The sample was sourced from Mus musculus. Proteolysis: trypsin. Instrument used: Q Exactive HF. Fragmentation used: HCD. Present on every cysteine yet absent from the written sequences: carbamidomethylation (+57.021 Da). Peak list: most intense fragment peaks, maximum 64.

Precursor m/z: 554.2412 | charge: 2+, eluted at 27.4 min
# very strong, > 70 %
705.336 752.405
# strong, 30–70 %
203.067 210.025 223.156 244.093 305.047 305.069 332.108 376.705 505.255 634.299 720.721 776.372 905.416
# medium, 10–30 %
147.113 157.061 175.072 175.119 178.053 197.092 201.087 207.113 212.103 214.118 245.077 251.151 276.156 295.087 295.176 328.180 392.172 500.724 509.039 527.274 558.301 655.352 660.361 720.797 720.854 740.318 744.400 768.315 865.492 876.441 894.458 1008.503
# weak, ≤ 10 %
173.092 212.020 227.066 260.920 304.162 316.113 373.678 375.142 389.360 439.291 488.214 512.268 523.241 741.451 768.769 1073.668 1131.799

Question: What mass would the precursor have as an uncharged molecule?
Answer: 1106.468 Da, where the mass equals 2 times (m/z − 1.00728).

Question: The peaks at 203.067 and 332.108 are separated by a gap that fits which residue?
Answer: The residue mass of glutamate (E) is 129.043, which matches the gap of 129.041.

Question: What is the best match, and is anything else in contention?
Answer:
1. SDEAAELCGR, probability 0.99

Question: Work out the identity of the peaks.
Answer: {"a2": 175.072, "y1": 175.119, "b2": 203.067, "internal-DEA": 316.113, "b3": 332.108, "y3-NH3": 375.142, "y3": 392.172, "y4": 505.255, "y5": 634.299, "y6": 705.336, "y7": 776.372, "y8": 905.416}

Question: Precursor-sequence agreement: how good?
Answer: Using the theoretical m/z of 554.2404, one obtains an error of +1.5 ppm.

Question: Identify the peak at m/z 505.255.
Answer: The peak at m/z 505.255 is assigned to y4, which represents the last 4 residues (LCGR), charge 1+.